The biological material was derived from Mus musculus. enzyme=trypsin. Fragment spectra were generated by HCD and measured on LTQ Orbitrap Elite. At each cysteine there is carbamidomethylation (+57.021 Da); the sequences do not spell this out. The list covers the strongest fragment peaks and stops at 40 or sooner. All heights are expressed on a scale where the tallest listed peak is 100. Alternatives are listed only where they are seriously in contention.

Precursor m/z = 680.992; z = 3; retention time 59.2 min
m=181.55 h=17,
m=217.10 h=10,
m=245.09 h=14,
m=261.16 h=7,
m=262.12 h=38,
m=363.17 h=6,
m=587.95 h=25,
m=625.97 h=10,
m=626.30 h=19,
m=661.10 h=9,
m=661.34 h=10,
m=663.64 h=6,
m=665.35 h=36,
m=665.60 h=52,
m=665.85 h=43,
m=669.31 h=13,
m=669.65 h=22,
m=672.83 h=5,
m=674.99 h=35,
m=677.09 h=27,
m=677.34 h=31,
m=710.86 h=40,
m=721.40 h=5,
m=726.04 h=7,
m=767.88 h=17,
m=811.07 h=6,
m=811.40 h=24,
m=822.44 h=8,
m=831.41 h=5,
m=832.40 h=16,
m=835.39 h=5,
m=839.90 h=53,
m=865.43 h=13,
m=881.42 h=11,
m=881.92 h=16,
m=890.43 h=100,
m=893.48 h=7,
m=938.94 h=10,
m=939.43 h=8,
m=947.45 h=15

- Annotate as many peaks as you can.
  y6+ at 721.40, y7+ +T at 822.44, y8+ +A at 893.48, y13++ at 710.86, y14++ +N at 767.88, y15++ +S at 811.40, y16++ +G at 839.90, y17++ +T at 890.43, y18++ +N at 947.45, b2+ +FN at 262.12, b3+ +T at 363.17, y17-H2O++ at 881.42, y17-NH3++ at 881.92, b2-NH3+ at 245.09, precursor-H2O+++ at 674.99

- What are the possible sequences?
  FNTGSNPTEEAATSSRPFK (99%)

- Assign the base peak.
  You are looking at y17++ at m/z 890.43, which corresponds to the last 17 residues (TGSNPTEEAATSSRPFK), charge 2+.

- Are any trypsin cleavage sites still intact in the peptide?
  No missed sites.

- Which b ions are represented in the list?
  b2 and b3.

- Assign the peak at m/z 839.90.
  m/z: 839.90 | Ion: y16++ | Description: the last 16 residues (GSNPTEEAATSSRPFK), charge 2+